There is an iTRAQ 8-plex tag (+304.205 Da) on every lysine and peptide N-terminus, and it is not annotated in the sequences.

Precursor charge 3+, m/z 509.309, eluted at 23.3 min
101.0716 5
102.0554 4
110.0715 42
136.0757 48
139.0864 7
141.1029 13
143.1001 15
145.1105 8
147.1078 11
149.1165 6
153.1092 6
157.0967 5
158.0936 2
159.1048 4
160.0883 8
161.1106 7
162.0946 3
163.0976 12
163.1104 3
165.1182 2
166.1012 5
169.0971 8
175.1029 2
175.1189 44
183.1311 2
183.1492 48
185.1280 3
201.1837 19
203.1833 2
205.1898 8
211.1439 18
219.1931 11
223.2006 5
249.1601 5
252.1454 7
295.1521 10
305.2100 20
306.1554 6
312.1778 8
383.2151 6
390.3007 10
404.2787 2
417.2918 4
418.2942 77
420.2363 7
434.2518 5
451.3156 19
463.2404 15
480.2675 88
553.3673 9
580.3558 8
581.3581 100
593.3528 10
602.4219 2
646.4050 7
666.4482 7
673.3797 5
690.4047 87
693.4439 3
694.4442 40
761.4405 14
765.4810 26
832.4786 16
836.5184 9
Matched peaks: 175.12 = y1, 312.18 = y2, 383.22 = y3, 480.27 = y4, 593.35 = y5, 690.40 = y6, 761.44 = y7, 832.48 = y8, 418.29 = b1, 581.36 = b2, 694.44 = b3, 765.48 = b4, 836.52 = b5, 158.09 = y1-NH3, 295.15 = y2-NH3, 463.24 = y4-NH3, 673.38 = y6-NH3, 390.30 = a1, 553.37 = a2, 666.45 = a3, 141.10 = internal-AP-CO, 169.10 = internal-AP, 183.15 = internal-PL-CO, 185.13 = internal-IA, 211.14 = internal-PL, 306.16 = internal-PAH, 110.07 = imm H, 136.08 = imm Y, 305.21 = tag ion
Likeliest peptide: IYIAAPLPAHR
Confidence in the match: 99%
Alternatives: none
PTMs: only the fixed ones; Elemental formula: C65[13C]7H116N19[15N]O16; Bonds covered: 10 of 10; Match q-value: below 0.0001; Neutral mass: 1524.905 Da; Order taken from the database: none

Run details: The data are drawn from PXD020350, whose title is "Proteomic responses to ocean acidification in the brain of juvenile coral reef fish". The sample is from Acanthochromis polyacanthus. Whole brain proteins from AllPrep flow-through, acetone precipitated, urea lysis, trypsin digestion, Sep-Pak desalting, iTRAQ 8-plex labelling of pooled samples, SCX fractionation into 15 fractions, nanoLC-MS/MS on Q Exactive HF, positive mode, top-10 HCD, three technical replicates. The sample was digested using trypsin. The experiment used Q Exactive HF as its mass spectrometer.